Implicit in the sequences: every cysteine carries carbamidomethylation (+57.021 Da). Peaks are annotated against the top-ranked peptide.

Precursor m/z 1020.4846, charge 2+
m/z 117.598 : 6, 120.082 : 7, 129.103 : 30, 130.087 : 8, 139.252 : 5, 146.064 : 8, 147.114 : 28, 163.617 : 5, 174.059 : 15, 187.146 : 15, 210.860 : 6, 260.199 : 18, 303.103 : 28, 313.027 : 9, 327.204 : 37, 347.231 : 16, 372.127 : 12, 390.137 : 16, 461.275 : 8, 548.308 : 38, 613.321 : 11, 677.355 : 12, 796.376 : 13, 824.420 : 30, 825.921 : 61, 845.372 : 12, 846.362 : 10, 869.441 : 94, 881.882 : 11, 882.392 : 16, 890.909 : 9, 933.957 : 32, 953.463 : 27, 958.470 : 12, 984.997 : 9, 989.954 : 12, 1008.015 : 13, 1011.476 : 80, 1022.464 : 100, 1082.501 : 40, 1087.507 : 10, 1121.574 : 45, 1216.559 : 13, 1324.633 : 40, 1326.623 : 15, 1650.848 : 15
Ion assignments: 147.11 y1; 260.20 y2; 347.23 y3; 461.28 y4; 548.31 y5; 677.36 y6; 824.42 y7; 953.46 y8; 1082.50 y9; 1324.63 y11; 1650.85 y14; 825.92 y14++; 869.44 y15++; 933.96 y16++; 174.06 b1; 303.10 b2; 390.14 b3; 845.37 b7; 958.47 b8; 1087.51 b9; 1216.56 b10; 129.10 y1-H2O; 130.09 y1-NH3; 372.13 b3-H2O; 881.88 b15-H2O++; 146.06 a1; 1011.48 prec-H2O++; 327.20 int. PTK; 120.08 imm. F
Interpretation: [Acetyl]-MESPTKEIEEFESNSLK
Estimated confidence: almost certain
Runners-up: nothing close
Molecular formula: C87H138N20O34S
Monoisotopic mass: 2038.9405 Da
Error: +6.9 ppm
Source protein: Dual specificity calcium/calmodulin-dependent 3',5'-cyclic nucleotide phosphodiesterase 1C (PDE1C, Q14123)
Residues: 1-17
Residues the ladder does not order: P4-K6

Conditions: The sample originates from Homo sapiens. enzyme=trypsin. MS/MS fragmentation: HCD.